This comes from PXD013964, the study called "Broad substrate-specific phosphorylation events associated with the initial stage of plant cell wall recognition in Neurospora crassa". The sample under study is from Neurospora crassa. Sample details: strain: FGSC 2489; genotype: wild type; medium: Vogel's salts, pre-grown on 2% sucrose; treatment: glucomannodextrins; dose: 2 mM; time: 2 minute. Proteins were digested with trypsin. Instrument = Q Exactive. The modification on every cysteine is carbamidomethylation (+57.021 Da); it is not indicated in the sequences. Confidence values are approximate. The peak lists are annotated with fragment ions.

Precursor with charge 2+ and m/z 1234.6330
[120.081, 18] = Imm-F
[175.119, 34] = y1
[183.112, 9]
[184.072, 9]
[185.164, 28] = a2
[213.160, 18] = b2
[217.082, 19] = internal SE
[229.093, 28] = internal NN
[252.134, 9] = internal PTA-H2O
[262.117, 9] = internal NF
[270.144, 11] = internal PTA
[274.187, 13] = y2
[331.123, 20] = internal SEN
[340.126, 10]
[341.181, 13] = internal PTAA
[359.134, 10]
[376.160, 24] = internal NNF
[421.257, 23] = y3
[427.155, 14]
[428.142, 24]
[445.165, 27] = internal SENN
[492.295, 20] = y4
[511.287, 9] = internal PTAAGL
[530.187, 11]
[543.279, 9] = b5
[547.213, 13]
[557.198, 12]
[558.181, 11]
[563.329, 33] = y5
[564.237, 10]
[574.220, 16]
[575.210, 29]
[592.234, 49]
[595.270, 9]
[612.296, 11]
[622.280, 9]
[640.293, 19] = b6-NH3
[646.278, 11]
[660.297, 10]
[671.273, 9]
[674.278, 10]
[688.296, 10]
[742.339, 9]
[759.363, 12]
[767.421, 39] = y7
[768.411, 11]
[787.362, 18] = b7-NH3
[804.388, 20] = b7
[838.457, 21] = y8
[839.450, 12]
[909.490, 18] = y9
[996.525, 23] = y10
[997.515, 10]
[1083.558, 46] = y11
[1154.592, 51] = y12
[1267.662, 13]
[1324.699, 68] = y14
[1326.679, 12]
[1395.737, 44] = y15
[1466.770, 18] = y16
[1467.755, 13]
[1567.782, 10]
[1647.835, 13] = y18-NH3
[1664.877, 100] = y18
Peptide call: IVSENNFPTAAGLASSAAGFAAFVR
How sure: 0.99
Also possible: -
Formula: C111H170N30O34
Mass error: +0.8 ppm
Cleavages seen: 17 of 24
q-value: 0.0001
Source protein: Diphosphomevalonate decarboxylase (NCU11381, A7UX64)
Location: 110-134